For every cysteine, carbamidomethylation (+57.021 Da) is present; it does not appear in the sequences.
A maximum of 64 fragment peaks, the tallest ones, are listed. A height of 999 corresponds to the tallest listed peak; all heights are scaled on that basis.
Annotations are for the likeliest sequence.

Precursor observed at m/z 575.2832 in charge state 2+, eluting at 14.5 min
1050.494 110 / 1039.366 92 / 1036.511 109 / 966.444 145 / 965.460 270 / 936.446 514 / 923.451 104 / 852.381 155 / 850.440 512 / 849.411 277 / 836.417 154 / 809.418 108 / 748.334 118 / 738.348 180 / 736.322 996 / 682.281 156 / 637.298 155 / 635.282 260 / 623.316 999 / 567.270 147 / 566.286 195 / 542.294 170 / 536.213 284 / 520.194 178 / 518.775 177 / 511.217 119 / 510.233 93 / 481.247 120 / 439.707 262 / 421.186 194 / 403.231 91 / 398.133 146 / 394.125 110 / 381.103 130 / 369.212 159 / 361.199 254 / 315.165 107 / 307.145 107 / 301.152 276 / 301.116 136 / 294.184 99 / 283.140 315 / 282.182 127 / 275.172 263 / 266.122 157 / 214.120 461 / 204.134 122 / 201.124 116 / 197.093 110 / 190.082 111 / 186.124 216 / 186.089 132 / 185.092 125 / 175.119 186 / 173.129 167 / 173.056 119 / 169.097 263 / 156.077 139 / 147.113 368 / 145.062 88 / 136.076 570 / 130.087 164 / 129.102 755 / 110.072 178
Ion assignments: 129.102: y1-H2O+; 130.087: y1-NH3+; 147.113: y1+; 186.124: a2+; 197.093: b2-NH3+; 214.120: b2+; 283.140: b3-H2O+; 301.152: b3+; 307.145: y2+; 315.165: internal NSI; 421.186: y3+; 536.213: y4+; 566.286: parent-H2O++; 635.282: y5+; 736.322: y6+; 849.411: y7+; 936.446: y8+; 1050.494: y9+
Assignment: VNSITVDNCK
ID confidence: secure, 99%
Could also be: n/a
Theoretical neutral mass: 1148.5496 Da
Explained intensity: 40%
Protein: Adenylyl cyclase-associated protein 2 (Cap2, Q9CYT6)
Species: Mus musculus
Observed mass: 1148.552 Da
Order not fixed by the main ion series: none

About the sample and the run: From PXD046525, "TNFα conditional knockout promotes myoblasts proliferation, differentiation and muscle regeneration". Derived from Mus musculus. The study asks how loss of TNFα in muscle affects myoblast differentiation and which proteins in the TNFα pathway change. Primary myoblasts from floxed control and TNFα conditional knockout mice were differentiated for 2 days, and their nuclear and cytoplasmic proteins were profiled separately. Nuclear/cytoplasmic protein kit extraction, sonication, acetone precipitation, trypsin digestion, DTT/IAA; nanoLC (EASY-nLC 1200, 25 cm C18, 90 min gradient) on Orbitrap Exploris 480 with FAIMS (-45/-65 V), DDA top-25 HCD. Sample conditions: material: primary myoblasts; genotype: floxed control (Tnf flox); time: 2 days differentiation; extract: cytoplasmic protein fraction. The peptides result from digestion with trypsin. The instrument in this experiment was Orbitrap Exploris 480; ions were fragmented by HCD.